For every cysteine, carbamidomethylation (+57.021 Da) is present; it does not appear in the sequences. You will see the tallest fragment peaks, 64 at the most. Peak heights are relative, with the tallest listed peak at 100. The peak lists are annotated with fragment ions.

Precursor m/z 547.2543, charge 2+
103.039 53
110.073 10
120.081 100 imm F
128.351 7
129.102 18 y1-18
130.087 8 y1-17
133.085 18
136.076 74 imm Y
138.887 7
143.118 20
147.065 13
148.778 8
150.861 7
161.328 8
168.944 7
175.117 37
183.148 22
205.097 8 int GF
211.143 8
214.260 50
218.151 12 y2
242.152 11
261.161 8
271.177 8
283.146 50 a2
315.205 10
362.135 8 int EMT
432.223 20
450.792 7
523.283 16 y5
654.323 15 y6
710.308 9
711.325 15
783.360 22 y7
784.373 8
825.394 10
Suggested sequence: FYEMTGFAK
Estimated confidence: very strong
PTMs: none
Elemental formula: C52H72N10O14S
Theoretical neutral mass: 1092.4950 Da
Share of listed intensity explained: 46%
Protein match: Uncharacterized protein Rv0088 (Rv0088, P9WM73)
Location: 194-202

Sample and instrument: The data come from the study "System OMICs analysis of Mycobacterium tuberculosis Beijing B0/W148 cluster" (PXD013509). The biological material was derived from Mycobacterium tuberculosis. Recorded for this sample: material: cells; medium: Middlebrook 7H9 with OADC; extract: whole-cell lysate, in-gel trypsin digest. The peptides result from digestion with trypsin. Which instrument? Q Exactive.